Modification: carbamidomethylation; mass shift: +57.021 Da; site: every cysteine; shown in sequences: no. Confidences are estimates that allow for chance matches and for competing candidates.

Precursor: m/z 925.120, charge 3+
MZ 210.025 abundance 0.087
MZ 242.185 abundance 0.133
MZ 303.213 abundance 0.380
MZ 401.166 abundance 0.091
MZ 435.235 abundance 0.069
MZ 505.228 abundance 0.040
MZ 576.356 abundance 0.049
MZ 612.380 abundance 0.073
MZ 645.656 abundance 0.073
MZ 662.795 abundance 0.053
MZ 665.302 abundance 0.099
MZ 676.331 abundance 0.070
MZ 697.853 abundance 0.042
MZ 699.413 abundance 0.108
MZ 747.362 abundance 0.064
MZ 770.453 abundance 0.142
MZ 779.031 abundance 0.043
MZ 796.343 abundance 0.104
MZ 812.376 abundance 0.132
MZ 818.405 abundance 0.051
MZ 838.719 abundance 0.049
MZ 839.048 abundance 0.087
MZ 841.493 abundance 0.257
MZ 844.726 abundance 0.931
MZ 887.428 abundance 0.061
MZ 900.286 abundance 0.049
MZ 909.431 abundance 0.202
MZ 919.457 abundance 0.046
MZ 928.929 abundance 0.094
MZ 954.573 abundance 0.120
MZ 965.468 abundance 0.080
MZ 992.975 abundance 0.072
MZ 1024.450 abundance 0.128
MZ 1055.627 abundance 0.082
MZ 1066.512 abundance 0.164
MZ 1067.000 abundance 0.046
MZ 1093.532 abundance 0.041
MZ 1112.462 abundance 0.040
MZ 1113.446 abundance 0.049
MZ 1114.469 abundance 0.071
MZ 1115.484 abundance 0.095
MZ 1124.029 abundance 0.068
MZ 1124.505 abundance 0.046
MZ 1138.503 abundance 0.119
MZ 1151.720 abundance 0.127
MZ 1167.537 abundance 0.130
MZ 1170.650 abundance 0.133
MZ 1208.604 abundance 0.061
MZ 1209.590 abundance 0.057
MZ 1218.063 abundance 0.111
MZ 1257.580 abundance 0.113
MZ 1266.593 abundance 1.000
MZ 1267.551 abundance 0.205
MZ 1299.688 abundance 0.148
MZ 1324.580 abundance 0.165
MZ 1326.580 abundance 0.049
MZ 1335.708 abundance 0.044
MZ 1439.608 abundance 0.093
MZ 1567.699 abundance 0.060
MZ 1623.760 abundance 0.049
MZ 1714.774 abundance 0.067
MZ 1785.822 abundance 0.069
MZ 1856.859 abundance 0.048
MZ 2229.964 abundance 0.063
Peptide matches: {"LKPTSDFKAAFKDWNDLMSCDKR": 0.99}
Chemical formula: C122H189N33O37S2; Bond coverage: 19 of 22; Order not shown by the fragments: S19-D21, K22-R23
Ions assigned: {"b_2": 242.185, "y_2": 303.213, "int PTSD": 401.166, "y_10 2+": 662.795, "y_5": 665.302, "int PTSDFK": 676.331, "y_6": 796.343, "y_20 3+": 812.376, "y_21 3+": 844.726, "y_22 3+": 887.428, "y_7": 909.431, "precursor-NH3 3+": 919.457, "y_15 2+": 928.929, "y_16 2+": 992.975, "y_8": 1024.450, "y_17 2+": 1066.512, "y_17 2+ iso1": 1067.000, "y_18 2+": 1124.029, "y_9": 1138.503, "y_19 2+": 1167.537, "y_20 2+": 1218.063, "y_21-H2O 2+": 1257.580, "y_21 2+": 1266.593, "y_10": 1324.580, "y_11": 1439.608, "y_12": 1567.699, "y_13": 1714.774, "y_14": 1785.822, "y_15": 1856.859}

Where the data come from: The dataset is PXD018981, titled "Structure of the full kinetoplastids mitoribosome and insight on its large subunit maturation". The study's record names Leishmania tarentolae and Trypanosoma cruzi cruzi. Analysis was carried out on Q Exactive.